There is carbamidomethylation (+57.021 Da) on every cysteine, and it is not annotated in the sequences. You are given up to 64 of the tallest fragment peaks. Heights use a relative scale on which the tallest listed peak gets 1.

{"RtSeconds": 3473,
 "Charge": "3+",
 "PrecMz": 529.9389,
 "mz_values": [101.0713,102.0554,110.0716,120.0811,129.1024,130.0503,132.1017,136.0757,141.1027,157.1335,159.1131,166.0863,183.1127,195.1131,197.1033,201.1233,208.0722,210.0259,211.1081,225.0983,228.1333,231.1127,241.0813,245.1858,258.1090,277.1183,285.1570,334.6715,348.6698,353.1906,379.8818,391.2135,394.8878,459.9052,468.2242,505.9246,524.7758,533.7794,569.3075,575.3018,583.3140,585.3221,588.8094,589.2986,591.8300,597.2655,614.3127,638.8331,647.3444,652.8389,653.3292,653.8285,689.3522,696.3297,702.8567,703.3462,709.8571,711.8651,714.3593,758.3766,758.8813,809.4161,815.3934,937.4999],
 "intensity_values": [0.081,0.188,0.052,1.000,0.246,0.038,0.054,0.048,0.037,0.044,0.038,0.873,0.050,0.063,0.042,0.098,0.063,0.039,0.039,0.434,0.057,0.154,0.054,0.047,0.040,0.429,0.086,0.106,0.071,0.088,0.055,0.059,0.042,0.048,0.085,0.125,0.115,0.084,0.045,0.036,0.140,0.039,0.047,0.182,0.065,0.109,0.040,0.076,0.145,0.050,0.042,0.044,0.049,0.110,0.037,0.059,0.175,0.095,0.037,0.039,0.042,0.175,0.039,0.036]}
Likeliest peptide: SHKDEVIKEVQEF [99%]
Modifications: none | Molecular formula: C70H110N18O24 | Monoisotopic mass: 1586.7940 Da | Precursor error: +0.5 ppm | Cleavages seen: 10 of 12 | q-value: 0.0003 | Protein: CD9 antigen (CD9, P21926) | Position in protein: 112-124 | Organism: Homo sapiens | Neutral mass: 1586.795 Da | Residues the ladder does not order: S1-H2, K8-E9
Interpreted peaks: Imm-Q (101.07) | Imm-E (102.06) | Imm-H (110.07) | Imm-F (120.08) | y1 (166.09) | a2 (197.10) | b2 (225.10) | internal-VQ (228.13) | internal-QE (258.11) | y2-H2O (277.12) | b6 2+ (348.67) | b3 (353.19) | b4 (468.22) | b9-H2O 2+ (524.78) | b9 2+ (533.78) | b10 2+ (583.31) | b5 (597.27) | b11-NH3 2+ (638.83) | b11 2+ (647.34) | b6 (696.33) | b12-H2O 2+ (702.86) | b12-NH3 2+ (703.35) | b12 2+ (711.87) | b7 (809.42)

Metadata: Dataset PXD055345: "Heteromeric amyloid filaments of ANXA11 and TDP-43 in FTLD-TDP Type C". The sample comes from Homo sapiens. Sample details: material: prefrontal cortex, sarkosyl-insoluble filament extract; clinical group: FTLD-TDP type C; extract: sarkosyl-insoluble, chymotrypsin digest; fraction: 1. Protease used: chymotrypsin. The instrument in this experiment was Q Exactive Plus; ions were fragmented by HCD.